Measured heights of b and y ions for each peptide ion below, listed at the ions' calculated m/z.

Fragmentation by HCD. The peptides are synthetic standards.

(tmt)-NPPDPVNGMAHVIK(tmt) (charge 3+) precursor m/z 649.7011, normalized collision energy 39
344.213, 4792 = b_1
363.247, 2396 = y_4(2+)
376.276, 4583 = y_1
441.266, 1250 = b_2
489.360, 10000 = y_2
549.818, 417 = y_8(2+)
588.428, 6353 = y_3
647.879, 1562 = y_10(2+)
653.346, 8335 = b_4
680.337, 833 = b_11(2+)
725.487, 3020 = y_4
750.398, 625 = b_5
796.524, 1562 = y_5
802.445, 1875 = y_13(2+)
849.467, 833 = b_6
984.586, 833 = y_7
1020.531, 938 = b_8
1098.629, 521 = y_8
1151.572, 625 = b_9
1222.609, 1562 = b_10

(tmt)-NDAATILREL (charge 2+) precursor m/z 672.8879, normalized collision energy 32
344.213, 2084 = b_1
417.246, 833 = y_3
459.240, 10000 = b_2
542.819, 8750 = b_8(2+)
601.314, 2084 = b_4
607.341, 5415 = b_9(2+)
702.362, 4583 = b_5
744.461, 1250 = y_6
815.446, 4583 = b_6
886.536, 7085 = y_8
928.530, 2084 = b_7
1001.563, 1250 = y_9

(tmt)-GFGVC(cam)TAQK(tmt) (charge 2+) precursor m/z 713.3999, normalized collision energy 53
287.192, 10000 = b_1
376.276, 2300 = y_1
434.260, 4299 = b_2
491.282, 7202 = b_3
504.334, 600 = y_2
575.371, 500 = y_3
590.350, 1801 = b_4
676.419, 200 = y_4
750.381, 900 = b_5
836.450, 100 = y_5
851.428, 200 = b_6

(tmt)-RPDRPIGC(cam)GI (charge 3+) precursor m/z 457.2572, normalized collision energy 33
132.102, 4399 = y_1
189.123, 4299 = y_2
193.639, 2700 = b_1(2+)
299.679, 10000 = b_3(2+)
377.730, 2700 = b_4(2+)
386.271, 1200 = b_1
406.175, 600 = y_4
482.798, 800 = b_6(2+)
511.309, 3601 = b_7(2+)
591.324, 900 = b_8(2+)
598.351, 1500 = b_3
616.312, 1100 = y_6
619.835, 5400 = b_9(2+)
772.413, 4500 = y_7
984.493, 800 = y_9

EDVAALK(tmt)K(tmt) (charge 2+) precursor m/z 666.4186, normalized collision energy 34
245.077, 900 = b_2
344.145, 600 = b_3
376.276, 2500 = y_1
415.182, 400 = b_4
459.331, 1801 = y_4(2+)
486.219, 400 = b_5
494.850, 2500 = y_5(2+)
544.384, 10000 = y_6(2+)
601.897, 1100 = y_7(2+)
733.534, 1100 = y_2
846.618, 900 = y_3
917.655, 1200 = y_4
956.561, 700 = b_7
988.692, 600 = y_5

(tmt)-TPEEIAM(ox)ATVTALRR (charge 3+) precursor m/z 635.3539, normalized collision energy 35
175.119, 6250 = y_1
331.220, 6250 = y_2
358.232, 1250 = y_6(2+)
444.275, 1250 = y_8(2+)
557.313, 2500 = b_3
616.389, 3750 = y_5
686.356, 10000 = b_4
715.457, 1250 = y_6
787.422, 2500 = y_14(2+)
799.440, 5000 = b_5
816.505, 2500 = y_7
870.477, 5000 = b_6

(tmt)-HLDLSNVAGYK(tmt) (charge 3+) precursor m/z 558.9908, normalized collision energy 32
270.173, 300 = y_2(2+)
298.174, 2200 = b_3(2+)
354.716, 2400 = b_4(2+)
367.229, 600 = b_1
376.276, 3000 = y_1
398.232, 2100 = b_5(2+)
455.253, 4800 = b_6(2+)
480.313, 600 = b_2
504.787, 2300 = b_7(2+)
539.339, 2200 = y_2
595.340, 3101 = b_3
596.361, 10000 = y_3
667.398, 8101 = y_4
708.424, 1200 = b_4
766.466, 600 = y_5
795.456, 1300 = b_5
880.509, 200 = y_6
909.499, 3701 = b_6
1008.568, 400 = b_7
1136.626, 100 = b_9

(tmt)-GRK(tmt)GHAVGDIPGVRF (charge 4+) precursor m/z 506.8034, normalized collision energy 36
166.086, 100 = y_1
288.169, 1400 = y_5(2+)
332.215, 200 = b_5(3+)
355.894, 400 = b_6(3+)
388.917, 300 = b_7(3+)
407.924, 200 = b_8(3+)
421.256, 100 = y_3
446.267, 10000 = b_9(3+)
478.277, 1100 = y_4
483.961, 1100 = b_10(3+)
497.819, 100 = b_5(2+)
516.312, 100 = b_11(3+)
533.338, 100 = b_6(2+)
535.319, 600 = b_12(3+)
568.342, 100 = b_13(3+)
575.330, 3501 = y_5
611.383, 100 = b_8(2+)
668.896, 2500 = b_9(2+)
688.414, 700 = y_6
725.438, 400 = b_10(2+)
802.475, 200 = b_12(2+)
803.441, 100 = y_7
860.462, 400 = y_8
959.531, 100 = y_9

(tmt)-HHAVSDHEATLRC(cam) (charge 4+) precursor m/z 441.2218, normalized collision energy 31
179.048, 1100 = y_1
292.822, 500 = b_6(3+)
335.150, 2500 = y_2
338.509, 1200 = b_7(3+)
375.184, 300 = y_6(2+)
381.523, 1801 = b_8(3+)
405.202, 1000 = b_9(3+)
438.730, 2800 = b_6(2+)
443.714, 1801 = y_7(2+)
448.234, 4399 = y_3
501.227, 400 = y_8(2+)
507.259, 2000 = b_7(2+)
544.743, 400 = y_9(2+)
549.281, 8599 = y_4
571.781, 300 = b_8(2+)
620.318, 10000 = y_5
629.796, 500 = y_11(2+)
698.325, 500 = y_12(2+)
749.361, 3601 = y_6
886.420, 500 = y_7

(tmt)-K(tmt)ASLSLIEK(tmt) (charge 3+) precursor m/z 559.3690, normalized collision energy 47
294.218, 3000 = b_1(2+)
329.736, 2200 = b_2(2+)
373.252, 7500 = b_3(2+)
376.276, 7798 = y_1
429.794, 4399 = b_4(2+)
473.310, 10000 = b_5(2+)
505.318, 6802 = y_2
529.852, 2300 = b_6(2+)
586.394, 400 = b_7(2+)
587.428, 2400 = b_1
618.402, 3101 = y_3
658.465, 900 = b_2
731.486, 1000 = y_4
745.497, 1500 = b_3
818.518, 1100 = y_5
858.581, 1200 = b_4
931.603, 300 = y_6
945.613, 1801 = b_5
1018.635, 300 = y_7
1058.697, 600 = b_6